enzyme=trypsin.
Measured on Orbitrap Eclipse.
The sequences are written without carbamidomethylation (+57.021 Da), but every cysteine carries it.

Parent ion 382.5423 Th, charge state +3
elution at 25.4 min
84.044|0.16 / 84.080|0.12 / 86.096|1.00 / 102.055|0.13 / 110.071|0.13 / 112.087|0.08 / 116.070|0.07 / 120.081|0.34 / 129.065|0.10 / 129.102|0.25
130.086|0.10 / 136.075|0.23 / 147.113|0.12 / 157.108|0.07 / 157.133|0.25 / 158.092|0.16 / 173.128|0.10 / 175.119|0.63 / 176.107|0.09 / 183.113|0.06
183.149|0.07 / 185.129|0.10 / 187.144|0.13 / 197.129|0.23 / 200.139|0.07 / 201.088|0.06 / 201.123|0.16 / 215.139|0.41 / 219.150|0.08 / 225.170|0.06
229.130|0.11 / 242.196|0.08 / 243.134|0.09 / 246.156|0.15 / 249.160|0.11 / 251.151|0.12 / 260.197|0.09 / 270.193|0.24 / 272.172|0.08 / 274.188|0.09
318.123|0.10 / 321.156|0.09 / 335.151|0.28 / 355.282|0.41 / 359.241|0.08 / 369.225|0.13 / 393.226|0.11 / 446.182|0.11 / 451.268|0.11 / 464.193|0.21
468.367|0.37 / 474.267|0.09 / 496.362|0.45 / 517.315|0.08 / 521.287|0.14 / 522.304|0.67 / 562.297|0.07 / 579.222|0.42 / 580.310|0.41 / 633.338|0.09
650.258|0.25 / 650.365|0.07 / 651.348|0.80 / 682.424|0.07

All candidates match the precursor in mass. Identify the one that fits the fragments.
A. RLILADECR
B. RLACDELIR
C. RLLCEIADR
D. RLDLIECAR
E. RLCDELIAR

Result: A, RLILADECR.

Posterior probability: 0.99
Annotation:
mz,ion
84.044,imm E-18
86.096,imm L/I
102.055,imm E
112.087,imm R-17
157.108,y1-18
158.092,y1-17
175.119,y1
242.196,a2
270.193,b2
318.123,y2-17
335.151,y2
355.282,a3
446.182,y3-18
464.193,y3
468.367,a4
496.362,b4
579.222,y4
650.258,y5
682.424,b6